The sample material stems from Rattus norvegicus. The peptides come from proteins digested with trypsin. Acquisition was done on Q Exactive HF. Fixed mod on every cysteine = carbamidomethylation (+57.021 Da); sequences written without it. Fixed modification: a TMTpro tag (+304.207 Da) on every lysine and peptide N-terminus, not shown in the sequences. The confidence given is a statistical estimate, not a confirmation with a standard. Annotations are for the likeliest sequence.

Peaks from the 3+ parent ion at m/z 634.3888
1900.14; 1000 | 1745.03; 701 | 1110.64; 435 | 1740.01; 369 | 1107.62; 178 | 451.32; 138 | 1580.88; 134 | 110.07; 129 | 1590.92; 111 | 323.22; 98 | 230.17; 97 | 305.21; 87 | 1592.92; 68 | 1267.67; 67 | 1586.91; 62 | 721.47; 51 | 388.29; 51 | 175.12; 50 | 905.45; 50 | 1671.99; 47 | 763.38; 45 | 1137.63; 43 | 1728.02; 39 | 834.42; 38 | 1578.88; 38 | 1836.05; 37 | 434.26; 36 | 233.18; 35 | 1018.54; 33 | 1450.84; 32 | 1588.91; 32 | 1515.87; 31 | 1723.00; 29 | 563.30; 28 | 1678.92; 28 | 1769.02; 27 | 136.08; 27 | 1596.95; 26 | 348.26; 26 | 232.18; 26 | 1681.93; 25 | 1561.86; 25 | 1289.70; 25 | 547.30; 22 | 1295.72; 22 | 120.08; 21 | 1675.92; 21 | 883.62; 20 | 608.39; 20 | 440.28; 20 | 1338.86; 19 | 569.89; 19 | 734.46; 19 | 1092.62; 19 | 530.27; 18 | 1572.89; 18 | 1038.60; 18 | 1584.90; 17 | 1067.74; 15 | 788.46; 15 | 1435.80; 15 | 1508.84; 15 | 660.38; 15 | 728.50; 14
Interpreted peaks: 451.32 y1 +K, 883.62 y2 +K, 1067.74 y4 +AL, 569.89 y5^2 +A, 1338.86 y7 +AE, 734.46 y8^2 +E, 434.26 b1 +E, 563.30 b2 +E, 763.38 b4 +AE, 834.42 b5 +A, 905.45 b6 +A, 1018.54 b7 +L, 1450.84 b8 +K, 305.21 whole tag
Proposed peptide: EEAEAALKK
Posterior probability: 90%
Competing matches: none close
PTMs: only the fixed ones; Formula: C66[13C]21H148N14[15N]6O25; Mass error: -0.3 ppm; Matched intensity: 12%; Bond coverage: 7 of 8; From protein: Regulator of microtubule dynamics protein 3 (Rmdn3, Q66H15); Residues: 307-315; Neutral mass: 1900.145 Da